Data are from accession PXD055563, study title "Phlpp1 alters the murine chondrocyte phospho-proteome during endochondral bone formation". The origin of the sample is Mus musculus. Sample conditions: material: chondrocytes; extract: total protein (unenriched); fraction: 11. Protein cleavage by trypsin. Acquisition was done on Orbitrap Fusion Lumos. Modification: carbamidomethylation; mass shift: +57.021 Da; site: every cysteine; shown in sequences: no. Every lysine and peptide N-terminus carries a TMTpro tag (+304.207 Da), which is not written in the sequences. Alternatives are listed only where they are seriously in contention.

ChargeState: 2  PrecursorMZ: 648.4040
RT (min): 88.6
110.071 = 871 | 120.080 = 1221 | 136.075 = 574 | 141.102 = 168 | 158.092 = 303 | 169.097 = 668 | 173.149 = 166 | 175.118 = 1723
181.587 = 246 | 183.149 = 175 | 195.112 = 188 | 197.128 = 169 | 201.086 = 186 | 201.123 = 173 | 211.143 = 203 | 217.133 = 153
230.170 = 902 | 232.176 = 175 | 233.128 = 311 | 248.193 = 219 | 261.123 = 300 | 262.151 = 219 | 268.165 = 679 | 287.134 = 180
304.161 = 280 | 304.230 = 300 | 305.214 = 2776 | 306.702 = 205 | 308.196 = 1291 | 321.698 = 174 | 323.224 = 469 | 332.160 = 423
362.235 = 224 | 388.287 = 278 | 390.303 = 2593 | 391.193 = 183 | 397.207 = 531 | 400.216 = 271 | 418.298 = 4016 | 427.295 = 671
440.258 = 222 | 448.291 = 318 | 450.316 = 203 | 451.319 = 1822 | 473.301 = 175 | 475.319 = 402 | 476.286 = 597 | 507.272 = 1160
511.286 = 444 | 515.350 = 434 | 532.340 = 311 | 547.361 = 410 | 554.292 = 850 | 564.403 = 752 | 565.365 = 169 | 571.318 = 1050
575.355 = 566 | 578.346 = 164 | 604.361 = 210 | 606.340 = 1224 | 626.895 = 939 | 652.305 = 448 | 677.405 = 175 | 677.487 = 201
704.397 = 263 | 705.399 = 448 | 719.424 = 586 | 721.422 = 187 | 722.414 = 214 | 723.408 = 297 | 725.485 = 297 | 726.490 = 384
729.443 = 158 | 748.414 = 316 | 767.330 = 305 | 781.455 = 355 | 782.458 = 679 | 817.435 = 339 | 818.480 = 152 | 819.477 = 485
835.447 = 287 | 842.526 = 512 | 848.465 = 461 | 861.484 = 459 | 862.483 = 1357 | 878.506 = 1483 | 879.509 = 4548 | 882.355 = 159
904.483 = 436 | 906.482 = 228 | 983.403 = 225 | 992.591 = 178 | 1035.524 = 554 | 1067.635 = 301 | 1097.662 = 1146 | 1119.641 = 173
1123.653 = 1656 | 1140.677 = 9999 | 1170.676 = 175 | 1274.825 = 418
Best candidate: LPPLPAVER (confidence 0.95)
Mods: only the fixed ones
Molecular formula: C54[13C]7H103N13[15N]2O15
Calculated mass: 1294.7934 Da
Explained intensity: 30%
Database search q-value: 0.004
Source protein: Double-stranded RNA-binding protein Staufen homolog 1 (Stau1, Q9Z108)
Location: 164-172
Stretches of unproven order: P3-L4, P5-V7
Interpreted peaks:
  175.118 y1
  304.161 y2
  571.318 y5
  781.455 y7
  878.506 y8
  418.298 b1
  515.350 b2
  725.485 b4
  158.092 y1-NH3
  287.134 y2-NH3
  554.292 y5-NH3
  861.484 y8-NH3
  390.303 a1
  268.165 int. PAV
  308.196 int. PPL
  397.207 int. PAVE
  476.286 int. PPLPA
  575.355 int. PPLPAV
  305.214 intact tag
Probable co-eluting peptide: GIGTDSAEFAELK, charge 3, m/z 649.36; its peaks: y1 451.319, b2 475.319, b3 532.340, y2 564.403, b5 748.414, b6 835.447, b7 906.482, b8 1035.524